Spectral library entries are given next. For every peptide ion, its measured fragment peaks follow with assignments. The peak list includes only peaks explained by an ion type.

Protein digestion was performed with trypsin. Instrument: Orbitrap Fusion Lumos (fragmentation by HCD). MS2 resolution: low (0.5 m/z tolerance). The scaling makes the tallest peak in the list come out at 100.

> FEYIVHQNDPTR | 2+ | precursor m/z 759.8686
BEGIN PEAKS
175.1(11) [y1]
249.1(24) [a2]
276.2(11) [y2]
277.2(58) [b2]
373.3(100) [y3]
374.2(14) [y3 13C]
434.4(29) [y7(2+)]
440.2(56) [b3]
441.2(10) [b3 13C]
525.2(12) [a4]
540.5(13) [y9(2+)]
553.3(13) [b4]
602.4(15) [y5]
622.1(22) [y10(2+)]
686.5(11) [y11(2+)]
730.4(44) [y6]
731.4(10) [y6 13C]
750.8(9) [precursor-H2O(2+)]
789.5(11) [b6]
867.4(91) [y7]
868.4(44) [y7 13C]
917.5(11) [b7]
966.5(75) [y8]
967.5(31) [y8 13C]
1031.6(12) [b8]
1079.6(20) [y9]
1080.6(10) [y9 13C]
1146.6(24) [b9]
1147.6(12) [b9 13C]
1242.6(18) [y10]
END PEAKS
Certainty: 0.99

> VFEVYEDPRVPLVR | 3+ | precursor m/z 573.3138
BEGIN PEAKS
175.1(3) [y1]
219.2(14) [a2]
247.2(9) [b2]
376.2(6) [b3]
377.2(1) [b3 13C]
418.9(100) [y7(2+)]
622.6(17) [y10(2+)]
672.1(26) [y11(2+)]
727.7(6) [y12-H2O(2+)]
736.7(66) [y12(2+)]
810.2(26) [y13(2+)]
836.6(1) [y7]
END PEAKS
Certainty: 0.99

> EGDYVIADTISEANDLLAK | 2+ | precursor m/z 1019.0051
BEGIN PEAKS
218.2(10) [y2]
284.1(18) [b3-H2O]
302.1(35) [b3]
331.2(15) [y3]
437.2(37) [a4]
444.3(17) [y4]
447.2(27) [b4-H2O]
465.2(35) [b4]
536.3(35) [a5]
546.3(23) [b5-H2O]
559.4(8) [y5]
564.3(49) [b5]
565.2(10) [b5 13C]
649.3(10) [a6]
659.3(7) [b6-H2O]
673.4(17) [y6]
674.4(6) [y6 13C]
677.3(12) [b6]
744.4(26) [y7]
745.5(8) [y7 13C]
748.4(7) [b7]
873.5(16) [y8]
946.5(8) [b9-H2O]
960.6(65) [y9]
961.5(27) [y9 13C]
1073.6(31) [y10]
1074.7(10) [y10 13C]
1174.6(30) [y11]
1175.6(18) [y11 13C]
1272.7(8) [y12-NH3]
1289.7(57) [y12]
1290.7(30) [y12 13C]
1342.7(11) [y13-H2O]
1343.8(8) [y13-H2O 13C]
1360.7(100) [y13]
1361.7(56) [y13 13C]
1455.8(8) [y14-H2O]
1456.8(8) [y14-NH3]
1473.9(85) [y14]
1474.9(59) [y14 13C]
1572.9(15) [y15]
1573.9(11) [y15 13C]
END PEAKS
Certainty: 0.99

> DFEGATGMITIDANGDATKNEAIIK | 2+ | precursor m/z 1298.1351
BEGIN PEAKS
260.2(20) [y2]
263.1(12) [b2]
373.4(17) [y3]
392.2(12) [b3]
444.3(19) [y4]
449.2(18) [b4]
520.3(15) [b5]
556.3(11) [y5-NH3]
573.3(12) [y5]
621.3(21) [b6]
660.3(36) [b7-H2O]
661.3(14) [b7-H2O 13C]
678.2(25) [b7]
687.4(14) [y6]
791.4(45) [b8-H2O]
792.2(12) [b8-H2O 13C]
809.4(37) [b8]
810.3(19) [b8 13C]
894.3(22) [y17(2+) or a9]
904.4(19) [b9-H2O]
916.6(17) [y8]
922.5(21) [b9]
923.5(12) [b9 13C]
987.7(48) [y9]
988.6(35) [y9 13C]
1005.5(17) [b10-H2O]
1038.7(20) [y20(2+)]
1102.8(32) [y22(2+) or y10]
1273.7(35) [y12]
1274.7(14) [y12 13C]
1289.4(39) [precursor-H2O(2+)]
1327.8(12) [y13-NH3]
1344.8(55) [y13]
1345.8(26) [y13 13C]
1459.8(85) [y14]
1460.8(45) [y14 13C]
1572.8(52) [y15]
1573.9(29) [y15 13C]
1656.9(12) [y16-NH3]
1673.9(100) [y16]
1674.9(82) [y16 13C]
1787.1(29) [y17]
1788.0(38) [y17 13C]
1975.1(26) [y19]
1976.1(20) [y19 13C]
END PEAKS
Certainty: 0.99

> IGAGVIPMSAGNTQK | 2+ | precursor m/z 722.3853
BEGIN PEAKS
171.1(3) [b2]
242.2(2) [b3]
257.2(8) [y2-H2O]
281.2(2) [b4-H2O]
299.2(8) [b4]
353.2(7) [y7(2+)]
370.2(22) [a5]
376.2(3) [y3]
380.3(2) [b5-H2O]
398.3(30) [b5]
399.2(6) [b5 13C]
467.4(9) [y9(2+)]
483.4(10) [a6]
490.3(2) [y4]
493.4(2) [b6-H2O]
511.3(4) [b6]
523.9(3) [y10(2+)]
547.3(6) [y5]
618.3(4) [y6]
619.3(2) [y6 13C]
687.4(2) [y7-H2O]
688.4(2) [y7-NH3]
705.4(10) [y7]
706.4(3) [y7 13C]
836.4(6) [y8]
915.5(7) [y9-H2O]
916.5(10) [y9-NH3]
917.5(3) [y9-NH3 13C]
933.5(100) [y9]
934.4(41) [y9 13C]
1029.5(3) [y10-NH3]
1046.6(23) [y10]
1047.6(10) [y10 13C]
1202.7(3) [y12]
1203.6(2) [y12 13C]
1330.7(2) [y14]
END PEAKS
Certainty: 0.99

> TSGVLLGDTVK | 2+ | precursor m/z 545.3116
BEGIN PEAKS
161.1(21) [a2]
189.1(23) [b2]
228.2(28) [b3-H2O or y2-H2O]
246.1(73) [b3 or y2]
260.2(23) [y5(2+)]
317.2(24) [a4]
345.1(14) [b4]
347.2(13) [y3]
440.2(11) [b5-H2O]
458.3(12) [b5]
519.3(56) [y5]
520.3(13) [y5 13C]
536.4(23) [precursor-H2O(2+)]
632.4(67) [y6]
633.4(26) [y6 13C]
745.5(100) [y7]
746.4(46) [y7 13C]
844.5(49) [y8 or b9]
901.6(60) [y9]
902.6(42) [y9 13C]
988.6(14) [y10]
END PEAKS
Certainty: 0.99